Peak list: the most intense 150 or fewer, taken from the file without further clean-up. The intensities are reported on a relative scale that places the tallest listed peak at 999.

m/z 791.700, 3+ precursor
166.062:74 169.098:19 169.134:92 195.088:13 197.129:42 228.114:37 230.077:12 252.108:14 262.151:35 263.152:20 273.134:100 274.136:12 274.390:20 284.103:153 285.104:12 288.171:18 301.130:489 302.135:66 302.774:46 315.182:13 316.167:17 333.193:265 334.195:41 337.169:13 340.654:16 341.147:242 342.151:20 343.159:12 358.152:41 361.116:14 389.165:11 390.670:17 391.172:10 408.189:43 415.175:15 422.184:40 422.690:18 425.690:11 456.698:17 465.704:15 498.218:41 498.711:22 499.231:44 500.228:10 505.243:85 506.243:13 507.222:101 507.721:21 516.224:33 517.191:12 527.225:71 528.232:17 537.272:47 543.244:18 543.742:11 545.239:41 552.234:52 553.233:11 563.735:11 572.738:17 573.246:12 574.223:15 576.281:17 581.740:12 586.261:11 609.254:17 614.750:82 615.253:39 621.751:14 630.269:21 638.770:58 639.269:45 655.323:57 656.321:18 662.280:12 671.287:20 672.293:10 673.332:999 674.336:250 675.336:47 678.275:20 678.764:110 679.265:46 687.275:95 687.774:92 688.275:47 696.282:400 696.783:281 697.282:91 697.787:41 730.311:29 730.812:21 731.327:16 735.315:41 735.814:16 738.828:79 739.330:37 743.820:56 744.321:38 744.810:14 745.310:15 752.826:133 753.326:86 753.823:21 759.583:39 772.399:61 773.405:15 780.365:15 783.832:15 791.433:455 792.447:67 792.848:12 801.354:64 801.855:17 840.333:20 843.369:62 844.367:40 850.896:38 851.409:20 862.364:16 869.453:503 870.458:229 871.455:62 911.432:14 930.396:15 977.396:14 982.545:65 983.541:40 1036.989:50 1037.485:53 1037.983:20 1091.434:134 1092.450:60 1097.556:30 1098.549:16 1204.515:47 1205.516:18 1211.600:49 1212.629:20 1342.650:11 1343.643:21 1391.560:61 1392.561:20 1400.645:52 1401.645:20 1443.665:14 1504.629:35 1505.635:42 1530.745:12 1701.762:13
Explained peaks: 333.193 (y2), 505.243 (y4), 576.281 (y5), 673.332 (y6), 337.169 (y6 2+), 772.399 (y7), 869.453 (y8), 982.545 (y9), 1097.556 (y10), 1211.600 (y11), 1342.650 (y12), 1530.745 (y14), 911.432 (y17 2+), 1036.989 (y20 2+), 301.130 (b2), 358.152 (b3), 415.175 (b4), 552.234 (b5), 609.254 (b6), 843.369 (b8), 422.184 (b8 2+), 930.396 (b9), 465.704 (b9 2+), 516.224 (b10 2+), 581.740 (b11 2+), 638.770 (b12 2+), 1391.560 (b13), 696.282 (b13 2+), 1504.629 (b14), 752.826 (b14 2+), 801.354 (b15 2+), 850.896 (b16 2+), 315.182 (y2-H2O), 316.167 (y2-NH3), 655.323 (y6-H2O), 456.698 (b9-H2O 2+), 507.222 (b10-H2O 2+), 572.738 (b11-H2O 2+), 687.275 (b13-H2O 2+), 743.820 (b14-H2O 2+), 273.134 (a2), 169.098 (internal PA), 169.134 (internal PV-CO), 195.088 (internal HG), 197.129 (internal PV), 230.077 (internal ND), 252.108 (internal HGG), 341.147 (internal PAGD), 343.159 (internal NDL), 361.116 (internal MND), 527.225 (internal PAGDW), 537.272 (internal PVPAGD), 274.136 (a2 isotope), 302.135 (b2 isotope), 334.195 (y2 isotope), 342.151 (internal PAGD isotope), 422.690 (b8 2+ isotope), 506.243 (y4 isotope), 507.721 (b10-H2O 2+ isotope), 528.232 (internal PAGDW isotope), 553.233 (b5 isotope), 639.269 (b12 2+ isotope), 656.321 (y6-H2O isotope), 674.336 (y6 isotope), 675.336 (y6 2nd isotope), 687.774 (b13-H2O 2+ isotope), 688.275 (b13-H2O 2+ 2nd isotope), 696.783 (b13 2+ isotope), 697.282 (b13 2+ 2nd isotope), 697.787 (b13 2+ 3rd isotope), 744.321 (b14-H2O 2+ isotope), 753.326 (b14 2+ isotope), 753.823 (b14 2+ 2nd isotope), 773.405 (y7 isotope), 801.855 (b15 2+ isotope), 844.367 (b8 isotope), 870.458 (y8 isotope), 871.455 (y8 2nd isotope), 983.541 (y9 isotope), 1037.485 (y20 2+ isotope), 1037.983 (y20 2+ 2nd isotope), 1392.561 (b13 isotope), 1505.635 (b14 isotope)
Call: YHGGHGPHSTMNDLPVPAGDWK (prob. 99%)
Chemical formula: C105H149N31O31S | Calculated mass: 2372.0756 Da | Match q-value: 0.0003 | Taxon: Drosophila melanogaster

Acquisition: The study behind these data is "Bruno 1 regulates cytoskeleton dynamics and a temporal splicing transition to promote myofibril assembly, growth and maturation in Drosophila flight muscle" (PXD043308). Sample species: Drosophila melanogaster. Sample conditions: material: flight muscle. Proteolytic enzyme: trypsin. Instrument: Q Exactive HF, HCD.